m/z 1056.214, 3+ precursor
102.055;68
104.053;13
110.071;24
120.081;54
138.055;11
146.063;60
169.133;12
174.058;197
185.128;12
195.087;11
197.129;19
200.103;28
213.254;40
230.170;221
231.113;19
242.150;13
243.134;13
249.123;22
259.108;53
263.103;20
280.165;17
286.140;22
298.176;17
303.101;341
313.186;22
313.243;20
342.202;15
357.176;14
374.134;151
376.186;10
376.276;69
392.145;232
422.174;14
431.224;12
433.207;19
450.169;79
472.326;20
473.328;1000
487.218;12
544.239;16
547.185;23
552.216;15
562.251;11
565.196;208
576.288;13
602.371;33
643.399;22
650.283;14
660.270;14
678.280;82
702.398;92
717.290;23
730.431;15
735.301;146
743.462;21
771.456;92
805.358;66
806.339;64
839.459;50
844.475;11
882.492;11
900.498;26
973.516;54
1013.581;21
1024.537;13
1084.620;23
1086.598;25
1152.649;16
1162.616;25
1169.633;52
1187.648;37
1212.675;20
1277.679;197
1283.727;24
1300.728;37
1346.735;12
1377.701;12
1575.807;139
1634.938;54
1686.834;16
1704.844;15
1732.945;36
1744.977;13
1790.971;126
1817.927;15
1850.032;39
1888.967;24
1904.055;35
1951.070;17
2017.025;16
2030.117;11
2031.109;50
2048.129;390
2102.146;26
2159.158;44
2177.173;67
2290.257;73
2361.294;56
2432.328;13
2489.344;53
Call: (ac)-MEFDLGAALEPTSQK(tmt)PGVGAGHGGDPK(tmt)
Conf.: high, 99%
Modifications: acetylation on the N-terminus, a TMT 6/10/11-plex tag on K15 and a TMT 6/10/11-plex tag on K27
Molecular formula: C133[13C]8H222N34[15N]2O44S
Share of listed intensity explained: 78%
Bonds covered: 19 of 26
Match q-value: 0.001
Source protein: Immortalization up-regulated protein (IMUP, Q9GZP8)
Residues: 1-27
Fragment ions: 376.28: y1; 473.33: y2; 702.40: y5; 839.46: y6; 1024.54: y9; 1277.68: y12; 1634.94: y13; 1850.03: y15; 1951.07: y16; 2048.13: y17; 2177.17: y18; 2290.26: y19; 2361.29: y20; 2432.33: y21; 2489.34: y22; 174.06: b1; 303.10: b2; 450.17: b3; 565.20: b4; 678.28: b5; 735.30: b6; 806.34: b7; 1162.62: y11-H2O; 1744.98: y14-H2O; 2030.12: y17-H2O; 2031.11: y17-NH3; 2159.16: y18-H2O; 547.19: b4-H2O; 660.27: b5-H2O; 717.29: b6-H2O; 146.06: a1; 422.17: a3; 650.28: a5; 185.13: int(AL); 195.09: int(GH); 200.10: int(GAA); 242.15: int(LGA); 243.13: int(LE); 263.10: int(FD); 286.14: int(DLG); 313.19: int(LGAA); 357.18: int(DLGA); 374.13: int(EFD-H2O); 376.19: int(FDL); 392.15: int(EFD); 433.21: int(FDLG); 771.46: int(PTSQK(tmt)); 102.06: imm. E; 104.05: imm. M; 110.07: imm. H; 120.08: imm. F; 230.17: whole tag

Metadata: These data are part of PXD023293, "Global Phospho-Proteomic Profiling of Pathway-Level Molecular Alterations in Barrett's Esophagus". Species sampled: Homo sapiens. The protein sample was treated with trypsin for digestion. MS used: Q Exactive HF-X. Fragments with a clear isotope pattern were recalculated as singly charged ions.